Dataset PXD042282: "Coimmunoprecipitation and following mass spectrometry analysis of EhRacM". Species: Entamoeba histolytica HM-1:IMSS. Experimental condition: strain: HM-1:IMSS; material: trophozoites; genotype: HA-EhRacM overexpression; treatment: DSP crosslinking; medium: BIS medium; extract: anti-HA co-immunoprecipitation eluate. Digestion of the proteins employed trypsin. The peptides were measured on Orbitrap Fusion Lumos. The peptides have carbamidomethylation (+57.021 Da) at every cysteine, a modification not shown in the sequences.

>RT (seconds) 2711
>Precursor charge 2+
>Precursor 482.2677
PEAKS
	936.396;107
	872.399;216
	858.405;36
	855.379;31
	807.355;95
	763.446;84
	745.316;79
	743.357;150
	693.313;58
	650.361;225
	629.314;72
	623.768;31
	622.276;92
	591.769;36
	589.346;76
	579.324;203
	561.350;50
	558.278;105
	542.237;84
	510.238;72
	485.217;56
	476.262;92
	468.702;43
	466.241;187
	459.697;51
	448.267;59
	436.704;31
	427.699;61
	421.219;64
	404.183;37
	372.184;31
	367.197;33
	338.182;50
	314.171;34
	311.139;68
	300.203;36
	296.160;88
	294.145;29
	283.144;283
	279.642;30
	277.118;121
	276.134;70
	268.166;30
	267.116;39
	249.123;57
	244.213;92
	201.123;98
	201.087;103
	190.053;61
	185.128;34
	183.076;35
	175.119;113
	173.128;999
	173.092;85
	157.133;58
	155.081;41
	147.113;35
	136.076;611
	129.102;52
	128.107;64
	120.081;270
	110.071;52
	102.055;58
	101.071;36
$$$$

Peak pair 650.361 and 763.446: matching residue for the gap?
For a gap of 113.085, the match is leucine or isoleucine (L/I), with residue mass 113.084.

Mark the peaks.
* 101.071 = imm Q
* 102.055 = a1
* 136.076 = imm Y
* 173.092 = a2
* 175.119 = y1
* 183.076 = b2-H2O
* 201.087 = b2
* 296.160 = b3-H2O
* 314.171 = b3
* 367.197 = b4-H2O
* 466.241 = y3
* 579.324 = y4
* 650.361 = y5
* 763.446 = y6

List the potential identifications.
EALAIYQR
Confidence: 0.99
Likely also present: SIYFENAHM[Oxidation]YR, 3+, precursor 482.89. Ions: b2 201.123, y2 338.182, y3 485.217, y4 622.276, y5 693.313, y6 807.355, y7 936.396